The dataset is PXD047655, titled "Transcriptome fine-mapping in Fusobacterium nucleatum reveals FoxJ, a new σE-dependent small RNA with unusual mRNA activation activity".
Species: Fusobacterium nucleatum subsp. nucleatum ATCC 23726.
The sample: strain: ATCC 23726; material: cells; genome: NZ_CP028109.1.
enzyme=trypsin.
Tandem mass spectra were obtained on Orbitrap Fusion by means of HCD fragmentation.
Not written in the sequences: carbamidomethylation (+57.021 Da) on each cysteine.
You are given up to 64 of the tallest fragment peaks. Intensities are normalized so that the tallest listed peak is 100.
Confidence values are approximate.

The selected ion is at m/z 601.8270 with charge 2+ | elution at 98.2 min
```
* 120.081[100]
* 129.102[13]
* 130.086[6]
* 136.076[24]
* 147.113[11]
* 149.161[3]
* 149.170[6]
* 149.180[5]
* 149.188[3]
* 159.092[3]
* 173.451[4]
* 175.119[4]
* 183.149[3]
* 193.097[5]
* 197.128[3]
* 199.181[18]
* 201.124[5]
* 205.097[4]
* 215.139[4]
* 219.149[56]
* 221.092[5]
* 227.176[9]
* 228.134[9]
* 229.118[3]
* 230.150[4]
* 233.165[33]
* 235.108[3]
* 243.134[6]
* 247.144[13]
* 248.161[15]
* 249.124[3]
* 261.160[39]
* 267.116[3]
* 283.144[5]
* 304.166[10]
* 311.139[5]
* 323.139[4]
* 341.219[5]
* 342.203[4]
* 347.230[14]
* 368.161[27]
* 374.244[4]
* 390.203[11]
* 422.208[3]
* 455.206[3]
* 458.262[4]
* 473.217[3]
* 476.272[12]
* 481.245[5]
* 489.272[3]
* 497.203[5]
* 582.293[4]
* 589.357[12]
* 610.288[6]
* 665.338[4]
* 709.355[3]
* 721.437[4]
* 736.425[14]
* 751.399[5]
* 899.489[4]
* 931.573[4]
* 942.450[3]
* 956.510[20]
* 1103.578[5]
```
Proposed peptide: VFGYFIEVTK
Certainty: very high
Competing matches: none close
Mods: none
Error: +0.9 ppm
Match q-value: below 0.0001
From protein: DNA mismatch repair protein MutS (mutS, Q8RFK2)
Species: Fusobacterium nucleatum
Precursor neutral mass: 1201.639 Da
Residues whose order the peaks leave open: none
Ions assigned: {"imm F": 120.08, "y1-H2O": 129.10, "y1-NH3": 130.09, "imm Y": 136.08, "y1": 147.11, "internal GY-CO": 193.10, "internal VT": 201.12, "internal FG": 205.10, "internal IE-CO": 215.14, "a2": 219.15, "internal GY": 221.09, "internal EV": 229.12, "y2-H2O": 230.15, "internal FI-CO": 233.17, "internal IE": 243.13, "b2": 247.14, "y2": 248.16, "internal FI": 261.16, "internal YF-CO": 283.14, "b3": 304.17, "internal YF": 311.14, "internal IEV": 342.20, "y3": 347.23, "internal FGY": 368.16, "internal FIE": 390.20, "y4-H2O": 458.26, "y4": 476.27, "internal GYFI": 481.25, "internal FIEV": 489.27, "y5": 589.36, "y6": 736.43, "y7": 899.49, "y8": 956.51, "y9": 1103.58}